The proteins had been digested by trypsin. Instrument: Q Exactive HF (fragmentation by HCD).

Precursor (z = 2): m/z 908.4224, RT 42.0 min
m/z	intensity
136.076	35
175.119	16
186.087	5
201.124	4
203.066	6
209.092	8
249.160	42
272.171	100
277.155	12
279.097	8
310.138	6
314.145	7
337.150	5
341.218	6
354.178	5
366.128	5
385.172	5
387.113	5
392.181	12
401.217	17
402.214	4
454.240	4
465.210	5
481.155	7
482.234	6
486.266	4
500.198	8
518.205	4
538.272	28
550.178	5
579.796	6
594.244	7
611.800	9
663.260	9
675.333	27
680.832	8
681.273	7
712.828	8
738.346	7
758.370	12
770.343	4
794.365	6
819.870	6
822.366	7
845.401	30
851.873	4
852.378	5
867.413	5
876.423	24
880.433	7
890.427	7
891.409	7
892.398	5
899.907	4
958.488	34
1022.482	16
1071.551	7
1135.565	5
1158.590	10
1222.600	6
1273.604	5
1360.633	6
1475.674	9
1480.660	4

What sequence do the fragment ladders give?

At charge 2+, a precursor m/z of 908.4224 gives a neutral mass of 1814.830 Da.

y ladder, read from the C-terminal end, beginning with water plus a proton (19.018):
y1 175.119: +156.101 = R
y2 272.171: +97.052 = P
y3 401.217: +129.046 = E
y4 538.272: +137.055 = H
y5 675.333: +137.061 = H
y6 822.366: +147.033 = M(+15.99)
y8 1022.482: +200.116 = a gap consistent with L/I + S, or T + V
y9 1135.565: +113.083 = L/I
y10 1222.600: +87.035 = S
Mass difference, last y ion to MH+: 593.24 = a gap, left open

The b series goes from the N-terminus, and its starting value is a proton (1.007):
b2 277.155: +276.148 = a gap consistent with L/I + Y
b3 392.181: +115.026 = D
b5 594.244: +202.063 = a gap consistent with A + M, or D + S
b6 681.273: +87.029 = S
b7 794.365: +113.092 = L/I

Combined: [276.148]D[202.063]SL[200.116]M(+15.99)HHEPR. These steps give only the mass of each gap. L is written for L/I.

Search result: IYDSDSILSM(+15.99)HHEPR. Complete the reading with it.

The gap of 276.148 is IY, calculated 276.147.
The gap of 202.063 is SD, calculated 202.059.
The gap of 200.116 is LS, calculated 200.116.
Calculated mass 1814.826 Da; observed 1814.830 Da.

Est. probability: 0.99
Matched peaks:
ion	m/z
y1	175.119
y2	272.171
y3	401.217
y4	538.272
y5	675.333
y6	822.366
y8	1022.482
y9	1135.565
y10	1222.600
y10^2+	611.800
y12^2+	712.828
y13^2+	770.343
y14^2+	851.873
b2	277.155
b3	392.181
b5	594.244
b6	681.273
b7	794.365
y6-64	758.370
y7-64	845.401
y8-64	958.488
y12-64^2+	680.832
y13-64^2+	738.346
b6-18	663.260
b13-64	1480.660
a2	249.160
p-64^2+	876.423
p-17^2+	899.907
internal-SI	201.124
internal-DS	203.066
internal-YD	279.097
internal-YDS	366.128
internal-YDSD	481.155
immonium Y	136.076
y14^2+ isotope	852.378